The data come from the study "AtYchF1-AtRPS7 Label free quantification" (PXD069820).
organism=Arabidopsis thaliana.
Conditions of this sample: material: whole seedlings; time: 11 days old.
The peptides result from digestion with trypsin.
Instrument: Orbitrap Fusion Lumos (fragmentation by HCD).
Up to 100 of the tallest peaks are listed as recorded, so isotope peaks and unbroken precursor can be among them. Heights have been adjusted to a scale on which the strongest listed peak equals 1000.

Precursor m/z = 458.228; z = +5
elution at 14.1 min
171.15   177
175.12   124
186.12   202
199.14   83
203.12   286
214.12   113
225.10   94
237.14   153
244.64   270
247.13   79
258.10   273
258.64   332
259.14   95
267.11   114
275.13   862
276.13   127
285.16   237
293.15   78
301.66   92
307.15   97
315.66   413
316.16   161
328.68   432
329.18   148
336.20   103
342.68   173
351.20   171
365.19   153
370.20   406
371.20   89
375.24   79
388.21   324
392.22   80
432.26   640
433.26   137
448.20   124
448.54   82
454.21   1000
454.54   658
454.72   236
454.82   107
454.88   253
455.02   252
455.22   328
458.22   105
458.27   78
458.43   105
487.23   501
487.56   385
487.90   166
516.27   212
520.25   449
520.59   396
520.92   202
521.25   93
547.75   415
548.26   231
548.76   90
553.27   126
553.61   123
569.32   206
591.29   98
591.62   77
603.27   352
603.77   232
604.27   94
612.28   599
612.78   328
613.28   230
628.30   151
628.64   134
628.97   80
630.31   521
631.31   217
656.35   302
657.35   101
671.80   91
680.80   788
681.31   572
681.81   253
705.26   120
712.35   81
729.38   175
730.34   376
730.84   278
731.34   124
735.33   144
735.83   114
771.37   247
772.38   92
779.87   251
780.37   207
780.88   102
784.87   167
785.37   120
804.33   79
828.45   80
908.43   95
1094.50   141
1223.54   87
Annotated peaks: 175.12 = y1 +R, 375.24 = y3 +SI, 432.26 = y4 +G, 569.32 = y5 +H, 285.16 = y5(2+), 656.35 = y6 +S, 328.68 = y6(2+), 771.37 = y7 +D, 908.43 = y8 +H, 454.72 = y8(2+), 1094.50 = y10 +GE, 547.75 = y10(2+), 1223.54 = y11 +E, 612.28 = y11(2+), 680.80 = y12(2+) +H, 454.21 = y12(3+), 730.34 = y13(2+) +V, 487.23 = y13(3+), 779.87 = y14(2+) +V, 520.25 = y14(3+), 553.27 = y15(3+) +V, 591.29 = y16(3+) +N, 275.13 = b2 +HH, 388.21 = b3 +I, 516.27 = b4 +Q, 258.64 = b4(2+), 630.31 = b5 +N, 315.66 = b5(2+), 729.38 = b6 +V, 365.19 = b6(2+), 828.45 = b7 +V, 603.27 = y11-18(2+), 671.80 = y12-18(2+), 370.20 = b3-18, 307.15 = b5-17(2+), 712.35 = b6-17, 247.13 = a2, 454.82 = p-17(5+), 171.15 = int VV-28, 186.12 = int NV-28, 199.14 = int VV, 214.12 = int NV, 225.10 = int SH, 237.14 = int VH, 267.11 = int HE, 336.20 = int VVH, 259.14 = b4(2+) 13C, 276.13 = b2 13C, 316.16 = b5(2+) 13C, 329.18 = y6(2+) 13C, 371.20 = b3-18 13C, 433.26 = y4 13C, 454.54 = y12(3+) 13C, 454.88 = y12(3+) 13C2, 455.02 = p-17(5+) 13C, 455.22 = p-17(5+) 13C2, 487.56 = y13(3+) 13C, 487.90 = y13(3+) 13C2, 520.59 = y14(3+) 13C, 520.92 = y14(3+) 13C2, 521.25 = y14(3+) 13C3, 548.26 = y10(2+) 13C, 548.76 = y10(2+) 13C2, 553.61 = y15(3+) 13C, 591.62 = y16(3+) 13C, 603.77 = y11-18(2+) 13C, 604.27 = y11-18(2+) 13C2, 612.78 = y11(2+) 13C, 613.28 = y11(2+) 13C2, 631.31 = b5 13C, 657.35 = y6 13C, 681.31 = y12(2+) 13C, 681.81 = y12(2+) 13C2, 730.84 = y13(2+) 13C, 731.34 = y13(2+) 13C2, 772.38 = y7 13C, 780.37 = y14(2+) 13C, 780.88 = y14(2+) 13C2
Rank 1: HHIQNVVVHEGEHDSHGSIR
ID confidence: 0.99
Chemical formula: C96H147N35O31; Theoretical neutral mass: 2286.1002 Da; Intensity explained: 87%; Bonds covered: 16 of 19; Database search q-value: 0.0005; Protein match: AT4G23670 protein (At4g23670, Q9SUR0); Location: 37-56; Protein's organism: Arabidopsis thaliana; Specificity: one end was not made by the enzyme; Residues the ladder does not order: G11-E12, S18-I19